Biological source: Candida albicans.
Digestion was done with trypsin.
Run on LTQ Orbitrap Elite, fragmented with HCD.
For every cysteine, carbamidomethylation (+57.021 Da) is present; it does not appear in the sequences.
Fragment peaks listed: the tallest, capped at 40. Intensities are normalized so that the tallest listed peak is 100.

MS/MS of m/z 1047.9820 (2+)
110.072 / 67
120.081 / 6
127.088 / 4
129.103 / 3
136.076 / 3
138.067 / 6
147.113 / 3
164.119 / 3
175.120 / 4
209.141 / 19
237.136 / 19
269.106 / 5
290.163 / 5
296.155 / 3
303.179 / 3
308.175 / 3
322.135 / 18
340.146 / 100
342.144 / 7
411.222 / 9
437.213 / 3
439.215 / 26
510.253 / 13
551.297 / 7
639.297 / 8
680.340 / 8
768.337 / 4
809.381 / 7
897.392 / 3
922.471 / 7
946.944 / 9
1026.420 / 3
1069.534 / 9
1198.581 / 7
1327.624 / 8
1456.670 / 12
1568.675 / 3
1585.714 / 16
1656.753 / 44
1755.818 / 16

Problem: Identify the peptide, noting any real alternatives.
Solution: {"AMHVAEEEEFLEETFRQ": 0.99}

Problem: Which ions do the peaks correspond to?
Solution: 303.179 (y2), 551.297 (y4), 680.340 (y5), 809.381 (y6), 922.471 (y7), 1069.534 (y8), 1198.581 (y9), 1327.624 (y10), 1456.670 (y11), 1585.714 (y12), 1656.753 (y13), 1755.818 (y14), 946.944 (y15^2), 340.146 (b3), 439.215 (b4), 510.253 (b5), 639.297 (b6), 768.337 (b7), 1026.420 (b9), 1568.675 (y12-NH3), 322.135 (b3-H2O), 411.222 (a4), 209.141 (internal HV-CO), 237.136 (internal HV), 269.106 (internal MH), 308.175 (internal HVA), 110.072 (immonium H), 120.081 (immonium F)

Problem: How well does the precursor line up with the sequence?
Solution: Taking 1047.9755 as the calculated m/z, the error equals +6.2 ppm.

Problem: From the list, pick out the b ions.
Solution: b3, b4, b5, b6, b7 and b9.